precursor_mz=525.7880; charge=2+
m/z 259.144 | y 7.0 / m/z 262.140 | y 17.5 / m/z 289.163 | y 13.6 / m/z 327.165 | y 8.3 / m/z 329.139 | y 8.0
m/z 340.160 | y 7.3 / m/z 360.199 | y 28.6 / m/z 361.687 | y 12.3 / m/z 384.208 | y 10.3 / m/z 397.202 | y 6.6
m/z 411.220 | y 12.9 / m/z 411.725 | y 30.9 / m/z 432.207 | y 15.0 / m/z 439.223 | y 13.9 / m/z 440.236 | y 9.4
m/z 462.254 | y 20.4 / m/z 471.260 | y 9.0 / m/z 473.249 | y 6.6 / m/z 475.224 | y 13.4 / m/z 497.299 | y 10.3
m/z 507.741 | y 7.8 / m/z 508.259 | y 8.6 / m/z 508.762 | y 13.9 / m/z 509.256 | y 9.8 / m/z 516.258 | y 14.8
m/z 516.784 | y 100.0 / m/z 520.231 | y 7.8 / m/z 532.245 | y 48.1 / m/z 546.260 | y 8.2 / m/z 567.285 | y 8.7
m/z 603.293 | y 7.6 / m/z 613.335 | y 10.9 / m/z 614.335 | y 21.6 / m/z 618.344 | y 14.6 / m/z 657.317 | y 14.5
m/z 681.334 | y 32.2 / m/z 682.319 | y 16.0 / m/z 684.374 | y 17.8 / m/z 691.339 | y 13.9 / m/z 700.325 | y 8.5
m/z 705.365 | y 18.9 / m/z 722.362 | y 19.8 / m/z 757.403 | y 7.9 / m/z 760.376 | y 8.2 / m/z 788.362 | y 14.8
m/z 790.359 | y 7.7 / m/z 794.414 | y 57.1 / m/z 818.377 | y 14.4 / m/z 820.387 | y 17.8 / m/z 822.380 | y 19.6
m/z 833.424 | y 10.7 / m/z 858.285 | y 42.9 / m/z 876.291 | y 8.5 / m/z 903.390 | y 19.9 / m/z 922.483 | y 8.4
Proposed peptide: QKINQYTR
Match probability: 0.95
Elemental formula: C45H75N15O14; Theoretical neutral mass: 1049.5618 Da; Share of listed intensity explained: 25%; Cleavages seen: 4 of 7; Source protein: Protein translocase subunit SecY (secY, A0A7Y4MSN3); Position in protein: 112-119; Protein's organism: Myxococcus xanthus
Fragment assignments:
precursor-H2O++: 516.784
y6: 794.414
y5: 681.334
y3: 439.223
y4: 567.285
b6-H2O: 757.403
y2-NH3: 259.144
Looks chimeric with: AREFAGGEGR, 2+, precursor 525.26. Ions: y5 475.224, y6 546.260, b8 818.377, y8 822.380

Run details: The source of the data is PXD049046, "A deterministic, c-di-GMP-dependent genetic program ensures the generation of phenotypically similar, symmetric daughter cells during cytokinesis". This one is from Myxococcus xanthus. Proteins were proteolysed with trypsin. Instrument used: Orbitrap Exploris 480. Fragmentation used: HCD.